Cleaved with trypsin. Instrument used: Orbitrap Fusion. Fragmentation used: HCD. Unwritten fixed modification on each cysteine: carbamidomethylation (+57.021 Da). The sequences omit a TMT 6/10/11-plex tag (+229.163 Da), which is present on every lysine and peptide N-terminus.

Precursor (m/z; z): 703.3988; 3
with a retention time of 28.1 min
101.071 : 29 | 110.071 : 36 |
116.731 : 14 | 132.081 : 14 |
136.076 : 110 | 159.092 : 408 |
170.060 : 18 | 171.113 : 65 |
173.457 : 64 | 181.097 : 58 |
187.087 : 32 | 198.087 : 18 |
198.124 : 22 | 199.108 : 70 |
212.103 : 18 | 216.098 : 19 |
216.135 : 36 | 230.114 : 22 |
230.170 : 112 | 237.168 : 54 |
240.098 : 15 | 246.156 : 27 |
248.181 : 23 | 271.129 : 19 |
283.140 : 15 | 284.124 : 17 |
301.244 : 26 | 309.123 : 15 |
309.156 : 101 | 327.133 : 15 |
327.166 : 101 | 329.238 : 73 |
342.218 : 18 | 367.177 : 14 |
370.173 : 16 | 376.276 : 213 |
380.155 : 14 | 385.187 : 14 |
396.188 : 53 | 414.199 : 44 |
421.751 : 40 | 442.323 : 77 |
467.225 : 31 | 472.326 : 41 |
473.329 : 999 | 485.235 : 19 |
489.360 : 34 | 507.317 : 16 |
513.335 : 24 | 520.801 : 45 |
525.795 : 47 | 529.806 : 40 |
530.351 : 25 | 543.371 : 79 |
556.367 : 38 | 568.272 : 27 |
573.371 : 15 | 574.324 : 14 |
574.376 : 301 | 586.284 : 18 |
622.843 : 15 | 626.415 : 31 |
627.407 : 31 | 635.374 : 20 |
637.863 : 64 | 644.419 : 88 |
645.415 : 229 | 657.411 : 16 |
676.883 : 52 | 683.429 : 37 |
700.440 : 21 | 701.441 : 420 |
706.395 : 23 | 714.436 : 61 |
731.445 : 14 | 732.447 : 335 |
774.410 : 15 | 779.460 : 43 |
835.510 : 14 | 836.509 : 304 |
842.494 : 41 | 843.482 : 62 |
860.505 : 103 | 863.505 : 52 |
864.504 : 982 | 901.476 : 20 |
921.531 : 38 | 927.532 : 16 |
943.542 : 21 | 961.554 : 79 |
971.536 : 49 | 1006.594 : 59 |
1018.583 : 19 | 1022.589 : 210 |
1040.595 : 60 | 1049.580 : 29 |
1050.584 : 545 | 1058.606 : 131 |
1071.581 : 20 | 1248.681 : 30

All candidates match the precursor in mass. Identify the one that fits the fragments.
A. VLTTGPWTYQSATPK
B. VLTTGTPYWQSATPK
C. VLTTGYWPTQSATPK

Candidate C. A count of matched b and y ions gives 13 for A, 13 for B and 19 for C.

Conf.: very strong, 99%
Peak identities:
- 473.329: y(2)
- 864.504: b(6)
- 1050.584: b(7)
- 701.441: b(5)
- 159.092: immonium W
- 732.447: y(5)
- 836.509: a(6)
- 574.376: y(3)
- 645.415: y(4)
- 376.276: y(1)
- 1022.589: a(7)
- 1058.606: y(8)
- 230.170: cleaved tag
- 136.076: immonium Y
- 860.505: y(6)
- 309.156: internal PTQ-H2O
- 327.166: internal PTQ
- 644.419: b(4)
- 543.371: b(3)
- 961.554: y(7)
- 442.323: b(2)
- 329.238: b(1)
- 199.108: internal PT
- 171.113: internal PT-CO
- 843.482: y(6)-NH3
- 714.436: y(5)-H2O
- 1040.595: y(8)-H2O
- 181.097: internal PT-H2O
- 237.168: y(2) 2+
- 520.801: y(8)-H2O 2+
- 414.199: internal PTQS
- 842.494: y(6)-H2O
- 529.806: y(8) 2+
- 421.751: y(6)-H2O 2+
- 556.367: y(3)-H2O
- 683.429: b(5)-H2O
- 627.407: y(4)-H2O
- 1248.681: b(9)
- 101.071: immonium Q
- 301.244: a(1)
- 230.114: internal TQ
- 943.542: y(7)-H2O
- 216.098: internal QS
- 485.235: internal PTQSA
- 586.284: internal PTQSAT
- 198.087: internal QS-H2O
- 212.103: internal TQ-H2O
- 622.843: y(9) 2+
- 774.410: y(12)-H2O 2+
- 385.187: internal WPT
- 367.177: internal WPT-H2O